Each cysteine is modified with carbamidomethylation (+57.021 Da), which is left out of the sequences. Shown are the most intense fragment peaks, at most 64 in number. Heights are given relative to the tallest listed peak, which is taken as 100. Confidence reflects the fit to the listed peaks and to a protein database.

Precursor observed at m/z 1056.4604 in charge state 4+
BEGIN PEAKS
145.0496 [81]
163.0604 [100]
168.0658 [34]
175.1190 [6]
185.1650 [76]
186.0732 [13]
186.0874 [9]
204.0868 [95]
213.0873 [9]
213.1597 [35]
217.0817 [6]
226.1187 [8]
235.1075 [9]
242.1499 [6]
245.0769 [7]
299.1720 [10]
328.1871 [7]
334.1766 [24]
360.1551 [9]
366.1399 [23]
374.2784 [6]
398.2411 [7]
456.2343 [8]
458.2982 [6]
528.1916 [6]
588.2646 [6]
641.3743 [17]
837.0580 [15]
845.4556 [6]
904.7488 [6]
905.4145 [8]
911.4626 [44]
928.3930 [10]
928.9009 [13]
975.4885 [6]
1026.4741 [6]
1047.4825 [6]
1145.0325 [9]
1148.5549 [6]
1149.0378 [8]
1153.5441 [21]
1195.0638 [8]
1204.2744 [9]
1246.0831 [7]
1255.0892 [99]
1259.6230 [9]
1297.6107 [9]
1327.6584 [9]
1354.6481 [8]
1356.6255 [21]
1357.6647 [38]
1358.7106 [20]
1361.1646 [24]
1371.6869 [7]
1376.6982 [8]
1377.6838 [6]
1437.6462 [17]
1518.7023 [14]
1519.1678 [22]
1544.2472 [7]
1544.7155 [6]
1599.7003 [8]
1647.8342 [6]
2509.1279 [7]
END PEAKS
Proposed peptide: IVPDFVEYAN[Glycan:HexNAc2Hex8]FTFHEYGDKVK as its M+2 isotope
Conf.: 90%
Mods: an N-glycan of composition HexNAc2Hex8 on N10; Monoisotopic mass: 4219.8030 Da; Intensity explained: 34%; Bond coverage: 6 of 20; Stretches of unproven order: I1-V2, P3-D4, F5-N10, F11-F13, H14-E15, Y16-D18, K19-K21
Fragment matches: 374.2784: y3 | 975.4885: y8 | 1047.4825: y17(2+) | 1153.5441: y19(2+) | 213.1597: b2 | 1148.5549: b10 | 905.4145: b15(2+) | 1145.0325: y19-NH3(2+) | 185.1650: a2 | 168.0658: oxonium HexNAc-2H2O | 186.0732: oxonium HexNAc-H2O | 204.0868: oxonium HexNAc | 366.1399: oxonium HexHexNAc | 528.1916: oxonium Hex2HexNAc | 1259.6230: Y0(2+) | 1361.1646: Y1(2+) | 360.1551: internal PDF | 588.2646: internal PDFVE

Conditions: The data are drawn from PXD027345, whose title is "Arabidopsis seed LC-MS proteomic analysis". The analysed material came from Arabidopsis thaliana. The study follows total protein levels in Arabidopsis seeds at five physiological stages of germination: dry seed and 6, 26, 48 and 72 hours after imbibition, each in three biological replicates. The proteome was compared with total and polysome-associated mRNA from the same extracts to test whether changes in polysome association precede changes in protein abundance. Experimental condition: strain: Columbia-0; material: germinating seeds; genotype: wild type; extract: total protein, chloroform/methanol precipitation, tryptic digest. The digest was prepared with trypsin. MS instrument: Q Exactive HF | fragmentation: HCD.